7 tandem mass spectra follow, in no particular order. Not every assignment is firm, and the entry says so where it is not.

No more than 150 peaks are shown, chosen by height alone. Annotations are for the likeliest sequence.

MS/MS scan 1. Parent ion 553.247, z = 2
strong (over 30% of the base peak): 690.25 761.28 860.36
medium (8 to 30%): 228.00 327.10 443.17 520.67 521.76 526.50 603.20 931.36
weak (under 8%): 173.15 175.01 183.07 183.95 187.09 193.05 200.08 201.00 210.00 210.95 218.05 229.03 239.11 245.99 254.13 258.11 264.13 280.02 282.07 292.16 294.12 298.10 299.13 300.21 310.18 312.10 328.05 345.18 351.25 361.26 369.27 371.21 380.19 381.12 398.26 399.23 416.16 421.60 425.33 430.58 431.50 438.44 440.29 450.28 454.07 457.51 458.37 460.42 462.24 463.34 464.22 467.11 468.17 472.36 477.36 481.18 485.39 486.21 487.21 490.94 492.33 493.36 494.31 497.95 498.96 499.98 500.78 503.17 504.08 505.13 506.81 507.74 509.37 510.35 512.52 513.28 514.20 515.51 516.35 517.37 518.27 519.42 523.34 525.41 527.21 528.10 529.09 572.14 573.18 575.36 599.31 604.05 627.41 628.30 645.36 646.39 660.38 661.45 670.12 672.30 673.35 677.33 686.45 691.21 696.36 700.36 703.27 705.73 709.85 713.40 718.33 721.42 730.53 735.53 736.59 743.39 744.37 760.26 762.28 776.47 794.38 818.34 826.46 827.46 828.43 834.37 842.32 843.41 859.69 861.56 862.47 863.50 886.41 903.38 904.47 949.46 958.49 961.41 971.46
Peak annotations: 175.01: y1 | 228.00: b2-H2O | 245.99: b2 | 294.12: y2-H2O | 312.10: y2 | 327.10: b3-H2O | 345.18: b3 | 381.12: y6^2 | 398.26: b4-H2O | 416.16: b4 | 443.17: y3 | 481.18: y8^2 | 603.20: y4 | 604.05: y4 iso1 | 672.30: y5-H2O | 673.35: y5-H2O iso1 | 690.25: y5 | 691.21: y5 iso1 | 761.28: y6 | 762.28: y6 iso1 | 842.32: y7-H2O | 843.41: y7-H2O iso1 | 860.36: y7 | 931.36: b8
Ranked matches: {"[+57.0215]-STVASC[+57.0215]MHR": "85%"}
Modifications: carbamidomethylation on the N-terminus and carbamidomethylation on C6; Monoisotopic mass: 1104.4804 Da; Explained intensity: 57%; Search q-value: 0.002; Stretches of unproven order: none

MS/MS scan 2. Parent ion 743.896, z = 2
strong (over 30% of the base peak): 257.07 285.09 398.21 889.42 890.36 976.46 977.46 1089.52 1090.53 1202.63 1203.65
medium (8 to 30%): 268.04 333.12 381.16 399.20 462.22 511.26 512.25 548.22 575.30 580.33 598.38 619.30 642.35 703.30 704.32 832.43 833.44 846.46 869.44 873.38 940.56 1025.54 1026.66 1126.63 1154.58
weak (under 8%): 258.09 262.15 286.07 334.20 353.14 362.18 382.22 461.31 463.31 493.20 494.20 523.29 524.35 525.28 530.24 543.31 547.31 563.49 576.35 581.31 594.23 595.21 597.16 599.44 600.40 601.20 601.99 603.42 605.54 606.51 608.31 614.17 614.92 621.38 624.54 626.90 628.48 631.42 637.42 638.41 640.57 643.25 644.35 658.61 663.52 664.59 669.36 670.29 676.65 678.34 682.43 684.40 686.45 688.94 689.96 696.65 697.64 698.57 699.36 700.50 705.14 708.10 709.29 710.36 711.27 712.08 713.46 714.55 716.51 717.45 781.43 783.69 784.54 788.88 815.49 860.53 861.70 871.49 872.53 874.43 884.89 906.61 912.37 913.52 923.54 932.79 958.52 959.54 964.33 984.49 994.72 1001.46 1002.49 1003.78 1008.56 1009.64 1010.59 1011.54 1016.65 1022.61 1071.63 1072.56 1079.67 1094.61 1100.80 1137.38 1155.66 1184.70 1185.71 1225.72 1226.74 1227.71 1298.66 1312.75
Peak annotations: 257.07: a2 | 262.15: y2 | 268.04: b2-NH3 | 285.09: b2 | 333.12: y3 | 381.16: b3-NH3 | 382.22: b3-NH3 iso1 | 398.21: b3 | 399.20: b3 iso1 | 462.22: y4 | 463.31: y4 iso1 | 494.20: b4-NH3 | 511.26: b4 | 512.25: b4 iso1 | 575.30: y5 | 576.35: y5 iso1 | 580.33: b5-H2O | 598.38: b5 | 599.44: b5 iso1 | 637.42: b6-H2O | 703.30: y6 | 704.32: y6 iso1 | 832.43: y7 | 833.44: y7 iso1 | 889.42: y8 | 890.36: y8 iso1 | 912.37: b8 | 913.52: b8 iso1 | 976.46: y9 | 977.46: y9 iso1 | 1008.56: b9-NH3 | 1025.54: b9 | 1026.66: b9 iso1 | 1089.52: y10 | 1090.53: y10 iso1 | 1126.63: a10 | 1154.58: b10 | 1155.66: b10 iso1 | 1202.63: y11 | 1203.65: y11 iso1 | 1225.72: b11 | 1298.66: y12-NH3 | 1312.75: b12
Ranked matches: {"[+57.0215]-NLLLSGEQLEASR": "50%"}

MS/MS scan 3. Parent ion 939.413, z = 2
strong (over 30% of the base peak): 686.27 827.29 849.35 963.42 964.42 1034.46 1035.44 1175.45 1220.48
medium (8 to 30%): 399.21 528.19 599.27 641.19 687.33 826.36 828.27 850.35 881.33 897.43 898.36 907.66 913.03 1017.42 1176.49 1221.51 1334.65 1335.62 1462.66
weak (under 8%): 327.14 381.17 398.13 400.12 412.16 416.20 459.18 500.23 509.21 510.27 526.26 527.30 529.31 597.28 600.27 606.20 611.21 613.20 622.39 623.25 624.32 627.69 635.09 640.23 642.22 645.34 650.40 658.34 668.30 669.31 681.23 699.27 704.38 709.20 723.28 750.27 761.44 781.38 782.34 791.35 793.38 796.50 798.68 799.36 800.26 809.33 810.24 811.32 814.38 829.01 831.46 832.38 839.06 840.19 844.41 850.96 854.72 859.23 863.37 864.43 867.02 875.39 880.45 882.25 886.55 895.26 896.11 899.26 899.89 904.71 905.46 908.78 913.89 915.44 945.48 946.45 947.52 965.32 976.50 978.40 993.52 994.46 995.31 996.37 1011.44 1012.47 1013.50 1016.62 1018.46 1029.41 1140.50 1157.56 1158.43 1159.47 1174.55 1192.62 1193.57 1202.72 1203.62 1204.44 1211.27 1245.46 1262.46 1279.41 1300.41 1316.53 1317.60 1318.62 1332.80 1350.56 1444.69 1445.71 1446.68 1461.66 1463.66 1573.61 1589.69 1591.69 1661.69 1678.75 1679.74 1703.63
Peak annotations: 398.13: b4-H2O | 399.21: y3-H2O or b4-NH3 | 416.20: b4 | 526.26: b5-H2O | 528.19: y4 | 529.31: y4 iso1 | 599.27: y5 | 600.27: y5 iso1 | 640.23: b6-H2O | 641.19: b6-NH3 | 642.22: b6-NH3 iso1 | 658.34: b6 | 669.31: y6-NH3 | 686.27: y6 | 687.33: y6 iso1 | 826.36: b7-H2O | 827.29: b7-NH3 | 828.27: b7-NH3 iso1 | 844.41: b7 | 849.35: y7 | 850.35: y7 iso1 | 897.43: b8-H2O | 898.36: b8-NH3 | 899.26: b8-NH3 iso1 | 963.42: y8 | 964.42: y8 iso1 | 1011.44: b9-H2O | 1017.42: y9-NH3 | 1018.46: y9-NH3 iso1 | 1029.41: b9 | 1034.46: y9 | 1035.44: y9 iso1 | 1174.55: b10-H2O | 1175.45: b10-NH3 | 1176.49: b10-NH3 iso1 | 1192.62: b10 | 1193.57: b10 iso1 | 1220.48: y10 | 1221.51: y10 iso1 | 1262.46: b11-NH3 | 1316.53: y11-H2O | 1334.65: y11 | 1335.62: y11 iso1 | 1350.56: b12 | 1461.66: b13 | 1462.66: y12 | 1463.66: y12 iso1 | 1573.61: y13-H2O | 1589.69: b14 | 1591.69: y13 | 1661.69: y14-NH3 | 1678.75: y14 | 1679.74: y14 iso1
Ranked matches: {"QASEQNWANYSAE[-18.0106]QNR": "55%"}

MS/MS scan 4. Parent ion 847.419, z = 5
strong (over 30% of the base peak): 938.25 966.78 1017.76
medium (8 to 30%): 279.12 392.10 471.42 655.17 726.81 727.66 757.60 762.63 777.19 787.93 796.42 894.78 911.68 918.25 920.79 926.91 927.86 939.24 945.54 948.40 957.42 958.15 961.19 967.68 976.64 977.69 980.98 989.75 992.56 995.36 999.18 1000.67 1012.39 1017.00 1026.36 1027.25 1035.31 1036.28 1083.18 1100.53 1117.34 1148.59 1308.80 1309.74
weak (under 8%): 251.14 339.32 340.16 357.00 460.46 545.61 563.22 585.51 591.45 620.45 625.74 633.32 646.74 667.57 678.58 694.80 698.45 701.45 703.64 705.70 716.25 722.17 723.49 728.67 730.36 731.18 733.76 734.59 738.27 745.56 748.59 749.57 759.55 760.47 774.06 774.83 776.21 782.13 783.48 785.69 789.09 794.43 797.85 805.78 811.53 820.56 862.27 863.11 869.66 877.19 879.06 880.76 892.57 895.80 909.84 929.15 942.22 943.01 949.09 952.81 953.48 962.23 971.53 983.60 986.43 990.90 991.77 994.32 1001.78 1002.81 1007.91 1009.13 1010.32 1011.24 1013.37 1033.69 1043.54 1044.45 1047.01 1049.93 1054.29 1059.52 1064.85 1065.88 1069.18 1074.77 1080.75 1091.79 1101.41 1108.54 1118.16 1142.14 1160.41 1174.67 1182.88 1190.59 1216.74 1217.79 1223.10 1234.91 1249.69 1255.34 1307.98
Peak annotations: 279.12: b2 | 392.10: b3 | 471.42: y4 | 701.45: y6 | 726.81: y13^2 | 762.63: y14^2 | 938.25: y17^2 | 948.40: a8 | 957.42: y8 | 966.78: y18^2 | 976.64: b8 | 1017.00: y19^2 | 1117.34: y21^2 | 1148.59: b10 | 1249.69: b11
Ranked matches: {"MFILDKVEGDTC[+57.0215]SLN[+0.9840]EFSITGSTYAPIGEVQKDDKPVK": "35%", "MFILDKVEGDTC[+57.0215]SLNEFSITGSTYAPIGEVQKDDKPVK selected as M+1": "15%", "MFILDKVEGDTC[+57.0215]SLNEFSITGSTYAPIGEVQ[+0.9840]KDDKPVK": "10%"}

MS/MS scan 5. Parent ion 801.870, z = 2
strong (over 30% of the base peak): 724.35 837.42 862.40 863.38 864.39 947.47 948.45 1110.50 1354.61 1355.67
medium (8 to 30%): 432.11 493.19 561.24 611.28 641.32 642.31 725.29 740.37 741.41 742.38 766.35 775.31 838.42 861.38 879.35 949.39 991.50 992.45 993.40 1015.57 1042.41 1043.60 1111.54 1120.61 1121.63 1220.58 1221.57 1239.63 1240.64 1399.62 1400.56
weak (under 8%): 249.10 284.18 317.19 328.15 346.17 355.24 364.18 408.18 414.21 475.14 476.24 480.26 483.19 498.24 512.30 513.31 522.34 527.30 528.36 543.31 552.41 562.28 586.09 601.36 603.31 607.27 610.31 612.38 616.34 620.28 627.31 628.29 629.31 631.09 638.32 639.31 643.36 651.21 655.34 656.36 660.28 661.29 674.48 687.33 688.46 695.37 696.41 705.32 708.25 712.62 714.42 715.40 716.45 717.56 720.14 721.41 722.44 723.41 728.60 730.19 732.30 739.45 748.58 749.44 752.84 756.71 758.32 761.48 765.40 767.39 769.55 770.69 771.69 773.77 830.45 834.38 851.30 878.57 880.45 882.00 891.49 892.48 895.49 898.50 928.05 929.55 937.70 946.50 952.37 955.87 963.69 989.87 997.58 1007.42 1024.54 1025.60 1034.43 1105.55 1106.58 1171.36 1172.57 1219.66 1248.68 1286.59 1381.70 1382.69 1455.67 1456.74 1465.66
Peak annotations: -
Ranked matches: unassigned

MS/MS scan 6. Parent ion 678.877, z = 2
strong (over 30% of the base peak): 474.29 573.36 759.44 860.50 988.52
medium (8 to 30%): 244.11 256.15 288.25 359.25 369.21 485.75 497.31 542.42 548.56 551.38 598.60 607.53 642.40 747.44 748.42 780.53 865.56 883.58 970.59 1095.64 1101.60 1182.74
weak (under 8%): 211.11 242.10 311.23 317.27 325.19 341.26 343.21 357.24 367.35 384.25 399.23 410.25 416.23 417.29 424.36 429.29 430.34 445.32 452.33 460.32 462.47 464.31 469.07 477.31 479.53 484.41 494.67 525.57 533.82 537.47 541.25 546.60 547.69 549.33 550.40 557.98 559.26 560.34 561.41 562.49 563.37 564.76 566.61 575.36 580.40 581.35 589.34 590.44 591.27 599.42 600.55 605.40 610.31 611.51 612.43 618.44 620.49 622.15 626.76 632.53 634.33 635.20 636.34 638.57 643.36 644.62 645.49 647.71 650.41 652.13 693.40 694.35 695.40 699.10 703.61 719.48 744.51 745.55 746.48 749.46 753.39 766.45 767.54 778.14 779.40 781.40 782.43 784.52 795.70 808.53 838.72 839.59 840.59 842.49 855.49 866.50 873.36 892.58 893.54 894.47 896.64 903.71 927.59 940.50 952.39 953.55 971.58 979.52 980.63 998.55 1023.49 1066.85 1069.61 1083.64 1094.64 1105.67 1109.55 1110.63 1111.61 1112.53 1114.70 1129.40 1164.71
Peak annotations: 256.15: b3 | 288.25: y2 | 359.25: y3 | 369.21: b4 | 474.29: y4 | 485.75: y8-H2O^2 | 497.31: b5 | 542.42: y9-H2O^2 | 551.38: y9^2 | 573.36: y5 | 580.40: b6-H2O | 581.35: b6-NH3 | 759.44: y6 | 766.45: b7-H2O | 784.52: b7 | 842.49: y7-H2O | 860.50: y7 | 865.56: b8-H2O | 883.58: b8 | 970.59: y8-H2O or a9 | 988.52: y8 | 998.55: b9 | 1069.61: b10 | 1083.64: y9-H2O | 1101.60: y9 | 1182.74: b11
Ranked matches: {"AAILQTE[+57.0215]VDALR": "90%"}
Modifications: carbamidomethylation on E7; Monoisotopic mass: 1355.7409 Da; Explained intensity: 44%; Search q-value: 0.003; Stretches of unproven order: A1-I3

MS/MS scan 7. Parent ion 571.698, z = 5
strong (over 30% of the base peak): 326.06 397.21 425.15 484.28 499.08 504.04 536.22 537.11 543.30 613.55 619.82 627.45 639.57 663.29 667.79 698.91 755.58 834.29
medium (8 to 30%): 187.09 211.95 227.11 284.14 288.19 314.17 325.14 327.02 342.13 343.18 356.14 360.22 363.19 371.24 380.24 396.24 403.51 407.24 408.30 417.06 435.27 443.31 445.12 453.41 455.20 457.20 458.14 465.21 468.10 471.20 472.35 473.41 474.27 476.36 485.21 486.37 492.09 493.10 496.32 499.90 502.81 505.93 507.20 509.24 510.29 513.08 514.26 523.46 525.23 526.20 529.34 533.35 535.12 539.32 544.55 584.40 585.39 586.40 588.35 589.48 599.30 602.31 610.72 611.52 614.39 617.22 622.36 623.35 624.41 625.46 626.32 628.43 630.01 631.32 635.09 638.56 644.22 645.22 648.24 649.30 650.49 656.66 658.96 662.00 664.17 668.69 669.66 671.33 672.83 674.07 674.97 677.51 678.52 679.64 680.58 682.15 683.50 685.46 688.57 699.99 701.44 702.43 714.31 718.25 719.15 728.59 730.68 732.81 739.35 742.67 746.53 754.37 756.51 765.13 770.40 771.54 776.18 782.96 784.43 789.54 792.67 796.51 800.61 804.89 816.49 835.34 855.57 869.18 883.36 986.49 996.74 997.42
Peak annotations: 187.09: b2 | 288.19: y2 | 397.21: b4-H2O | 504.04: y13^3 | 537.11: y14^3 | 543.30: b5 | 619.82: y16^3 | 627.45: y5 | 671.33: b6 | 698.91: y12^2 | 755.58: y6 or y13^2 | 834.29: b7 | 835.34: b7 iso1 | 855.57: y15^2 | 997.42: b8
Ranked matches: {"DALDKQYYFTVLFGHDGQKPLELR selected as M+1": "99%"}
Modifications: none; Monoisotopic mass: 2852.4497 Da; Explained intensity: 21%; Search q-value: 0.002; Stretches of unproven order: D1-A2, L3-K5, F13-K19, P20-E22, L23-R24

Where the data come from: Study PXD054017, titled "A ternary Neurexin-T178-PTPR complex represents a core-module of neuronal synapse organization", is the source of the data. The study covers Mus musculus and Rattus norvegicus. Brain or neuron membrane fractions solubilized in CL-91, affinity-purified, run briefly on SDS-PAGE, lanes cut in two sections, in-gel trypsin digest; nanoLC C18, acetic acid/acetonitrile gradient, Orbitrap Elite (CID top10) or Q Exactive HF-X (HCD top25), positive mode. The sample: material: brain membrane fraction; treatment: affinity purification with anti-NRX1A; method: Orbitrap Elite, CID top10. Proteins were proteolysed with trypsin. The fragment scans are low resolution (about ±0.5 m/z).